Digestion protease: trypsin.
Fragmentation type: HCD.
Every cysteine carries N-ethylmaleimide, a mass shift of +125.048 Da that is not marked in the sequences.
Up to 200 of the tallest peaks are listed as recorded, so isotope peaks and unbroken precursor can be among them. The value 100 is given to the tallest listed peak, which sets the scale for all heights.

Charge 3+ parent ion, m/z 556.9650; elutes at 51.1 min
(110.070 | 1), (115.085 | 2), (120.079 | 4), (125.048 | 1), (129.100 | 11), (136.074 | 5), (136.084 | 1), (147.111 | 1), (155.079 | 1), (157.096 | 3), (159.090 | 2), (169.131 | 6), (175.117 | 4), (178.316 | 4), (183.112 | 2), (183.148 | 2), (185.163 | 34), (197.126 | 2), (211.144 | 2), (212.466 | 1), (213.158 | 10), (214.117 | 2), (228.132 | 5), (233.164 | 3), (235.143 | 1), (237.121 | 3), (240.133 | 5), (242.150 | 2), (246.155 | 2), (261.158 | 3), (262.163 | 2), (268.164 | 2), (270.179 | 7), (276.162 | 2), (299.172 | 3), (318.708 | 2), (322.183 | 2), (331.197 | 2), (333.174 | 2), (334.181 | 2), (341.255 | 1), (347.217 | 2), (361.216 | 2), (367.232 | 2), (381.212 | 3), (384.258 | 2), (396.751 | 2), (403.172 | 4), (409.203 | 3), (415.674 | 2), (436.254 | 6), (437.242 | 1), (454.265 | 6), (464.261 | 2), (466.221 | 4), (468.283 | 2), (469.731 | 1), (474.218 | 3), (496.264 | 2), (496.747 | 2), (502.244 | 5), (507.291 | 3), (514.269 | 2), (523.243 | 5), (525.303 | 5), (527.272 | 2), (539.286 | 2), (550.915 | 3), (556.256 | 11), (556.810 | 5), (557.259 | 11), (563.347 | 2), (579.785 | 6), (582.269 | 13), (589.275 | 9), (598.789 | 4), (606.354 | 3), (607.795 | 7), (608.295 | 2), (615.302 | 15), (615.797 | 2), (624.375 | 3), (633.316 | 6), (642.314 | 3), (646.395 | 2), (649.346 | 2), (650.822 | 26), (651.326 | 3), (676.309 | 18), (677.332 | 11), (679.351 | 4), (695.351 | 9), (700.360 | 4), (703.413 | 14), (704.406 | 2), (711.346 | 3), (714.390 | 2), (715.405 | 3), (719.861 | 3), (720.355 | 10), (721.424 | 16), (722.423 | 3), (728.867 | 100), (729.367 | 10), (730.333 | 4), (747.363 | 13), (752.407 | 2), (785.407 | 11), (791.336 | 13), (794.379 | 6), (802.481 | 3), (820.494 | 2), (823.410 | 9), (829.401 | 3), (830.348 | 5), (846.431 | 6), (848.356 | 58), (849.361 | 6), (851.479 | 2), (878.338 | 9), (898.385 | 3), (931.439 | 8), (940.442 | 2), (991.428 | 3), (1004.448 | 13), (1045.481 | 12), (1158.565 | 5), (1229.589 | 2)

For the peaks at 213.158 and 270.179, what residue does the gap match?
The observed gap, 57.021, agrees with the residue mass of glycine (G), 57.021.

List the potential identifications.
- VIGVAALNHDSQFAAR: very high, 99%

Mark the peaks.
- 110.07: imm H
- 120.08: imm F
- 129.10: internal GV-CO
- 157.10: internal GV
- 175.12: y1
- 185.16: a2
- 213.16: b2
- 228.13: internal LN
- 242.15: internal VAA
- 246.16: y2
- 270.18: b3
- 299.17: internal ALN
- 464.26: y4
- 466.22: y8++
- 523.24: y9++
- 539.29: b11++
- 579.79: y10++
- 615.30: y11++
- 642.31: y12-NH3++
- 650.82: y12++
- 651.33: y12++ 13C
- 679.35: y6
- 700.36: y13++
- 719.86: y14-H2O++
- 720.36: y14-NH3++
- 721.42: b8-NH3
- 722.42: b8-NH3 13C
- 728.87: y14++
- 729.37: y14++ 13C
- 785.41: y15++
- 794.38: y7
- 931.44: y8
- 1045.48: y9
- 1158.57: y10
- 1229.59: y11

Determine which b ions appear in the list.
b2, b3 and b11.